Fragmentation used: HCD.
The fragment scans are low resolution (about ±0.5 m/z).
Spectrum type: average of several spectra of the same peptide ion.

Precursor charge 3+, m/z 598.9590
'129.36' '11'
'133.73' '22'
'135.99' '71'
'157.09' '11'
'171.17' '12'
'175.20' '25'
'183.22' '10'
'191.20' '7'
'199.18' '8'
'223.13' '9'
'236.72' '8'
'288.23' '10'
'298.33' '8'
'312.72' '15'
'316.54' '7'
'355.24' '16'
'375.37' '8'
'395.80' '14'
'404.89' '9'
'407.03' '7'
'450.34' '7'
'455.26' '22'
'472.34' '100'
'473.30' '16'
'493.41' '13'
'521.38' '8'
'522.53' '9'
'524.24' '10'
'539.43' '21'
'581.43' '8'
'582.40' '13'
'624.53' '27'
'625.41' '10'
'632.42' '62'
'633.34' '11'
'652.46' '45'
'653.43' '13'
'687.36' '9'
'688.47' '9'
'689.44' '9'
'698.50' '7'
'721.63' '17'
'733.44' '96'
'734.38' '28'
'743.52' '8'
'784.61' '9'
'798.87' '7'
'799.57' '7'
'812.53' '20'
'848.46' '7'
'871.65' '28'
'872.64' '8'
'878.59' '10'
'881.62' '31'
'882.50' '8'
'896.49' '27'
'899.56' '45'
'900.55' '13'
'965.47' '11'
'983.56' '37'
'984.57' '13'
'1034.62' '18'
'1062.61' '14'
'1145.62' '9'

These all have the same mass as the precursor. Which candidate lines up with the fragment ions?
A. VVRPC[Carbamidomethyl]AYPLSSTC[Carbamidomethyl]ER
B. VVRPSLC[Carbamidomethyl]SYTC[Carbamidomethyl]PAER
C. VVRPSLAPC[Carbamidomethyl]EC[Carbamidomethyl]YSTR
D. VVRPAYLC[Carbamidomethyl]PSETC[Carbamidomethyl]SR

B, i.e. VVRPSLC[Carbamidomethyl]SYTC[Carbamidomethyl]PAER. The b and y ion matches total 7 for A, 21 for B, 7 for C and 8 for D.

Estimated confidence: almost certain
Fragment assignments: 175.20: y1 | 375.37: y3 | 472.34: y4 | 236.72: y4(2+) | 632.42: y5 | 733.44: y6 | 896.49: y7 | 983.56: y8 | 798.87: y13(2+) | 848.46: y14(2+) | 199.18: b2 | 355.24: b3 | 539.43: b5 | 652.46: b6 | 812.53: b7 | 407.03: b7(2+) | 899.56: b8 | 450.34: b8(2+) | 1062.61: b9 | 582.40: b10(2+) | 455.26: y4-NH3 | 965.47: y8-H2O | 521.38: b5-H2O | 1145.62: b10-H2O | 171.17: a2 | 624.53: a6 | 135.99: Y immonium | 473.30: y4 isotope | 633.34: y5 isotope | 653.43: b6 isotope | 734.38: y6 isotope | 900.55: b8 isotope | 984.57: y8 isotope